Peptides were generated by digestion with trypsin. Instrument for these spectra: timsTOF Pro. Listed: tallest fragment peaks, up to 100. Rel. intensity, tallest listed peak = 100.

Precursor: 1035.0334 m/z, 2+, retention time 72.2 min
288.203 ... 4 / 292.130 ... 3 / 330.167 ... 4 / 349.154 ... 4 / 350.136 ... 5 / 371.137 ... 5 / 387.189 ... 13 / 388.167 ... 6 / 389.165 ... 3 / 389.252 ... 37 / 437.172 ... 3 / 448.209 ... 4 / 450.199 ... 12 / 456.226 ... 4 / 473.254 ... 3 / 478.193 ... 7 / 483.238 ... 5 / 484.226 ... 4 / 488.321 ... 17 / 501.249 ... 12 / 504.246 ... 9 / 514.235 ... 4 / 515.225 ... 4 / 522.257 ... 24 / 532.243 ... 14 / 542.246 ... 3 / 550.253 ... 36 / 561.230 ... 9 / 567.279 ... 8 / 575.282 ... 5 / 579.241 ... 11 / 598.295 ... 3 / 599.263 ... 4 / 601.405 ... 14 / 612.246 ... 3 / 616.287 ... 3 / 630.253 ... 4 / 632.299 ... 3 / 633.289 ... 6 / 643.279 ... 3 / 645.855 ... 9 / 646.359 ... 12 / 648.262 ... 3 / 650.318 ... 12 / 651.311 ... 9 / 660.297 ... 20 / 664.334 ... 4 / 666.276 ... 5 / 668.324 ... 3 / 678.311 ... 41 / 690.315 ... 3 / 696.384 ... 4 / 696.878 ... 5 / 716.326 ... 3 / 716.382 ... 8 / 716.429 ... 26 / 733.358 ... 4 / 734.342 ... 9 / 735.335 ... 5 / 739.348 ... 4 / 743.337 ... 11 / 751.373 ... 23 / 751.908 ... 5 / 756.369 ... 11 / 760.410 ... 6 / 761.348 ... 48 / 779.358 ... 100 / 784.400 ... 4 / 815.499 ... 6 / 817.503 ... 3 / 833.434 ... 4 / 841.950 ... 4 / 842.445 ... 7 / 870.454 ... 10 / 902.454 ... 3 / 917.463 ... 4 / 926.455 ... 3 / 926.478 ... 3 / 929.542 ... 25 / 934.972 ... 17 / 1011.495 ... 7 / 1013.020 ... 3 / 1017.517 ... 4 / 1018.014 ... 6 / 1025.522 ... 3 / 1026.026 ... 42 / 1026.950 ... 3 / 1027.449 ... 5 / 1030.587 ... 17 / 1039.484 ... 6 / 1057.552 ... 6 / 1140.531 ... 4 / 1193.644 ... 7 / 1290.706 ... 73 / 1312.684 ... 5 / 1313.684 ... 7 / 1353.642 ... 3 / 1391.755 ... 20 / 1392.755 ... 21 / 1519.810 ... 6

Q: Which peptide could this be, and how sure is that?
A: SIEGYQTPYTNVDIVTIR
Chance of being right: 0.99
Runners-up: none found

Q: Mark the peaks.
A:
y2 288.203
internal YQ 292.130
b3 330.167
internal GYQ 349.154
internal EGY 350.136
b4 387.189
y3 389.252
internal GYQT 450.199
internal EGYQ 478.193
y4 488.321
a5 522.257
b5-H2O 532.243
b5 550.253
internal PYTNV 575.282
y5 601.405
y11++ 645.855
y11++ isotope 646.359
a6 650.318
b6-H2O 660.297
b6 678.311
internal PYTNVD 690.315
y12++ 696.384
y6 716.429
y13-NH3++ 751.908
y13++ 760.410
b7-H2O 761.348
b7 779.358
y7 815.499
y14-NH3++ 833.434
y14++ 841.950
y14++ isotope 842.445
y15++ 870.454
y16-NH3++ 926.455
y8 929.542
y16++ 934.972
precursor-H2O++ 1026.026
y9 1030.587
b9 1039.484
b10 1140.531
y10 1193.644
y11 1290.706
b12 1353.642
y12 1391.755
y12 isotope 1392.755
y13 1519.810
Probable second peptide in the scan: QMQLPGTPGTPPFPTIEEK, 2+, precursor 1034.53. Ions: b3 388.167, b4 501.249, y6 716.382, b7 756.369, b10 1011.495, y9 1057.552, y12 1312.684